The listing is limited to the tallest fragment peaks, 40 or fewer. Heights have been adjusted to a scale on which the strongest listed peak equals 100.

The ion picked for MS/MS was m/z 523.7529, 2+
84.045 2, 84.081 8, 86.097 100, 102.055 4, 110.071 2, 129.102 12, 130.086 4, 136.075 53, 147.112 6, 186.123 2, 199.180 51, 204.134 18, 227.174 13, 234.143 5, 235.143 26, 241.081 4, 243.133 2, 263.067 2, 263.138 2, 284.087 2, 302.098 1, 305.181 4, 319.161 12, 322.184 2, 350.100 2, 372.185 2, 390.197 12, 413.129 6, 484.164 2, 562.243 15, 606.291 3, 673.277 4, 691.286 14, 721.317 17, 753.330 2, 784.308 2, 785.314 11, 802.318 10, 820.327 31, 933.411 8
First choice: IIEEGDADGK, probability 99%
Mods: none
Share of listed intensity explained: 70%
Bonds covered: 8 of 9
Measured neutral mass: 1045.491 Da
Stretches of unproven order: G5-D6
Annotation: 84.045: imm E-H2O; 84.081: imm K-NH3; 86.097: imm L/I; 102.055: imm E; 129.102: y1-H2O; 130.086: y1-NH3; 147.112: y1; 186.123: y2-H2O; 199.180: a2; 204.134: y2; 227.174: b2; 243.133: int(IE); 284.087: int(EGD-H2O); 302.098: int(EGD); 319.161: y3; 372.185: y4-H2O; 390.197: y4; 562.243: y6; 673.277: y7-H2O; 691.286: y7; 802.318: y8-H2O; 820.327: y8; 933.411: y9

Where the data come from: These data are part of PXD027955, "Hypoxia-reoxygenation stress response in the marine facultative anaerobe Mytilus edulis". Species: Mytilus edulis. Conditions of this sample: material: digestive gland mitochondria; extract: phosphoprotein enrichment; treatment: hypoxia-reoxygenation (10 min anoxia, 15 min reoxygenation). Cleavage enzyme: trypsin. Instrument for these spectra: Q Exactive.